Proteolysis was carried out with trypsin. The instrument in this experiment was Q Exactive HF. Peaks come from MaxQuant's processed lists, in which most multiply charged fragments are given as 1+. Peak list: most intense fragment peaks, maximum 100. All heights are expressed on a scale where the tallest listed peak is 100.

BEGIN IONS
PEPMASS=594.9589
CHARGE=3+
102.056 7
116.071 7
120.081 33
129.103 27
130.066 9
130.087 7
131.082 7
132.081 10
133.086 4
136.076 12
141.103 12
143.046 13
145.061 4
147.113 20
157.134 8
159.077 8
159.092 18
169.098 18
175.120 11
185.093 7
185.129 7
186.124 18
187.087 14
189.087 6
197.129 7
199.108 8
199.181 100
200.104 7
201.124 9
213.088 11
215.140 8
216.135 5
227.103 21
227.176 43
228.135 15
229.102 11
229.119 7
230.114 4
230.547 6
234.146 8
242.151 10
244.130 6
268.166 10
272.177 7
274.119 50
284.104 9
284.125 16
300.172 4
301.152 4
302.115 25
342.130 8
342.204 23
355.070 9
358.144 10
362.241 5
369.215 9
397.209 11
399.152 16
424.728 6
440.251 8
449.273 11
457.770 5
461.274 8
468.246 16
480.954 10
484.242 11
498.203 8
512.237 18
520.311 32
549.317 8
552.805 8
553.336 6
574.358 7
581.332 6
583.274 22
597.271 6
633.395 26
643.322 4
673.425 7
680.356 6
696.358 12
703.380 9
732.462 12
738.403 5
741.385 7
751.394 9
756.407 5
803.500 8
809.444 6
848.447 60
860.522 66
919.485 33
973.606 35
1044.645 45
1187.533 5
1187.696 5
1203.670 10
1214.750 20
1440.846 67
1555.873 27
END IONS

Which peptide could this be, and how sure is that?
DWYDVK(cam)APAMFNIR
Est. probability: 0.90

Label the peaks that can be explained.
- 120.08: F immonium
- 136.08: Y immonium
- 159.09: W immonium
- 175.12: y1
- 274.12: a2
- 284.10: b2-18
- 302.12: b2
- 424.73: y7^2
- 549.32: y4
- 552.81: y9^2
- 680.36: y5
- 741.39: y12^2
- 751.39: y6
- 848.45: y7
- 919.49: y8
- 1203.67: y10